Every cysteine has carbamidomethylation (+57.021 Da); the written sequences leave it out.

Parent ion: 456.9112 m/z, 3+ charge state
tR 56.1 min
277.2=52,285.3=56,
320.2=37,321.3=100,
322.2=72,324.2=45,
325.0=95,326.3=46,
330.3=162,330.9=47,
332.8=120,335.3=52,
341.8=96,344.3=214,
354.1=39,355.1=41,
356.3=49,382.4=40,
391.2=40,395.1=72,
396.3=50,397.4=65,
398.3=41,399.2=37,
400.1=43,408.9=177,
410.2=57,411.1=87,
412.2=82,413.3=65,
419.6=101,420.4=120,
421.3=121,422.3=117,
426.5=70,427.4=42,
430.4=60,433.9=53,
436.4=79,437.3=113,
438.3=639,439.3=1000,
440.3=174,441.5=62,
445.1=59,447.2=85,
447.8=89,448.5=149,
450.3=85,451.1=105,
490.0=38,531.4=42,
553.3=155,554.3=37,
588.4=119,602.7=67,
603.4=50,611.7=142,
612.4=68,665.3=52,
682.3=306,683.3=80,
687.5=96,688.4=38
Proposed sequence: KTTVTGVEMFQK
Assignment confidence: secure
Modified residues: none; Chemical formula: C60H101N15O19S; Calculated monoisotopic mass: 1367.7119 Da; Precursor mass error: -0.1 ppm; Matched intensity: 24%; Backbone bonds with an ion: 6 of 11; Protein match: Elongation factor Tu (tuf, P50062); Species: Borreliella burgdorferi; Measured neutral mass: 1367.712 Da; Order not fixed by the main ion series: K1-V4, F10-K12
Fragment assignments: 422.3 y3 | 553.3 y4 | 682.3 y5 | 341.8 y5++ | 430.4 b4 | 531.4 b5 | 588.4 b6 | 687.5 b7 | 344.3 b7++ | 408.9 b8++ | 451.1 precursor-H2O+++ | 554.3 y4 13C | 683.3 y5 13C | 688.4 b7 13C

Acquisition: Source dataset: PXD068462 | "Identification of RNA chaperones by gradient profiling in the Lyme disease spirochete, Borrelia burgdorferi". The analysed material came from Borreliella burgdorferi. Cleavage enzyme: trypsin. The mass spectrometer used was LTQ Orbitrap Velos, with CID as the fragmentation method. Expect fragment mass errors of up to 0.5 m/z.